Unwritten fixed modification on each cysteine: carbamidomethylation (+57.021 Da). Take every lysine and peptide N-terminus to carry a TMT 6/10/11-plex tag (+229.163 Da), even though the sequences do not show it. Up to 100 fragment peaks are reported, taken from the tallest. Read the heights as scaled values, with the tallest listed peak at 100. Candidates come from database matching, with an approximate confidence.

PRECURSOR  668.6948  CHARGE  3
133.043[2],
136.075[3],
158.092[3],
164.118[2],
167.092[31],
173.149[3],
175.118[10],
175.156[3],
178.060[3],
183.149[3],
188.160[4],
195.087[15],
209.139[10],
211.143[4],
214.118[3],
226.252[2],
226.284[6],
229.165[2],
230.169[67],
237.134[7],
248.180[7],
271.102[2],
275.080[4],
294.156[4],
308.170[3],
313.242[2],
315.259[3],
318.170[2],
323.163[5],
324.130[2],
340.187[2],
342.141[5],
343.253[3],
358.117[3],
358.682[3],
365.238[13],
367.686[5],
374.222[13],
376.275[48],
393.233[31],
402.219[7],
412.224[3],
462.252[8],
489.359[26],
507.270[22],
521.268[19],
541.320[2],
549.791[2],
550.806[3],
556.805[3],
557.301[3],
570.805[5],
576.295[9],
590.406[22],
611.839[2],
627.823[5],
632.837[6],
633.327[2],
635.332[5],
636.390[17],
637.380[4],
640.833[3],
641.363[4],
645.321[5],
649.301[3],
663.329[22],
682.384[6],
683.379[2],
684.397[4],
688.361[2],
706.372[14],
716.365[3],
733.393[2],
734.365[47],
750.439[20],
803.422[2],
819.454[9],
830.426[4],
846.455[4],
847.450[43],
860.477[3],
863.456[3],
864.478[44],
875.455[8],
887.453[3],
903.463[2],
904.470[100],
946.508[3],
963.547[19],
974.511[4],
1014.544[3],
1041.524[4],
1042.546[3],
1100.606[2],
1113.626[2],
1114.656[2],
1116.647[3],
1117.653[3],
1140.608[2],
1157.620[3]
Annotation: imm C(cam) 133.04, imm Y 136.08, internal-GH-CO 167.09, internal-GH 195.09, internal-HV-CO 209.14, internal-VN 214.12, tag ion 230.17, internal-HV 237.13, internal-S[Dehydrated]NS 271.10, internal-NC 275.08, internal-GHV 294.16, internal-LGH 308.17, internal-S[Dehydrated]NSA 342.14, a1 365.24, y1 376.28, b1 393.23, b2 462.25, y2 489.36, b8²⁺ 521.27, y7²⁺ 550.81, b9²⁺ 570.81, b3 576.30, y3 590.41, b10²⁺ 627.82, a4 635.33, b4-H2O 645.32, b4 663.33, a5 706.37, b5 734.37, y4 750.44, a6 819.45, b6-NH3 830.43, b6 847.45, y5 864.48, b7 904.47, y6 963.55, b8 1041.52, y7 1100.61, y8 1157.62
Candidates, best first: {"YS[Dehydrated]NSALGHVNCTIK": "80%", "YSNS[Dehydrated]ALGHVNCTIK": "10%"}
Organism: Homo sapiens

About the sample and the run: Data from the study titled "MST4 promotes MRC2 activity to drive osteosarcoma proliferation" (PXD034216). The material is from Homo sapiens. The sample: strain: SaOS-2; material: osteosarcoma cells; tmt mix: MST4 overexpression and empty vector control, three replicates each. The digestion used trypsin. Fragmentation was carried out by HCD, with Orbitrap Fusion as the instrument.